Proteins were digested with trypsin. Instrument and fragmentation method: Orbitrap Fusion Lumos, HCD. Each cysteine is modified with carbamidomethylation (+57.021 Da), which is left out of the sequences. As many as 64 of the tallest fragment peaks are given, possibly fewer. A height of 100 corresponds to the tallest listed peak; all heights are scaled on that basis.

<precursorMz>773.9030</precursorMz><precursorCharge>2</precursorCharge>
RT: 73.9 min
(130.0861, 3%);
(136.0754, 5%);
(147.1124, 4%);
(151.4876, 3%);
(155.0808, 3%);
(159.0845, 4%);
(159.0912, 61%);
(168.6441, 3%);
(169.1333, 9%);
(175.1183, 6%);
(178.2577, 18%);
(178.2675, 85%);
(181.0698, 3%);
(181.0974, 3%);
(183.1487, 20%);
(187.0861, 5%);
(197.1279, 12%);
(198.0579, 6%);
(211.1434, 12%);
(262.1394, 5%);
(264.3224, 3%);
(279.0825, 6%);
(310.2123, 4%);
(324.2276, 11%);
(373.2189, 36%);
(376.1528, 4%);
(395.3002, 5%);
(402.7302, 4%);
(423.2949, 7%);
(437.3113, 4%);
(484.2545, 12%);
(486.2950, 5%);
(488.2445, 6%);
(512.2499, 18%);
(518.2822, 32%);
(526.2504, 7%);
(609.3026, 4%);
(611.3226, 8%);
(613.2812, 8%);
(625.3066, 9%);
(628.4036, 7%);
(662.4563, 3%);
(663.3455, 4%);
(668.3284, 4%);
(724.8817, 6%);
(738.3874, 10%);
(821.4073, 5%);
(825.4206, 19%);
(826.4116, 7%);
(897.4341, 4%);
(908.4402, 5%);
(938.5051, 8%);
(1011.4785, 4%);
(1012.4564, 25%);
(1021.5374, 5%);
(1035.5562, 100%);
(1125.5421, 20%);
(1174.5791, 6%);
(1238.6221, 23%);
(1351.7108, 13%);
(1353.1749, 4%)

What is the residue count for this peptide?
Residues: 13.

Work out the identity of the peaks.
{"175.1183": "y1", "373.2189": "y3", "488.2445": "y4", "625.3066": "y5", "738.3874": "y6", "825.4206": "y7", "938.5051": "y8", "1035.5562": "y9", "518.2822": "y9(2+)", "611.3226": "y10(2+)", "512.2499": "b4", "609.3026": "b5", "1174.5791": "b10", "484.2545": "a4", "183.1487": "int. PL-CO", "211.1434": "int. PL", "663.3455": "int. PLSIHD", "159.0912": "imm. W"}

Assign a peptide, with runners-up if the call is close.
[-17.0265]-QTLWPLSIHDPTR
Reliability: very strong
Lower-ranked matches: n/a

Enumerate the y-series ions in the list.
y1, y3, y4, y5, y6, y7, y8, y9 and y10.

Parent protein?
Tumor protein p63 regulated 1 like (TPRG1L, A0A096N5L4, Papio anubis), residues 44 to 56.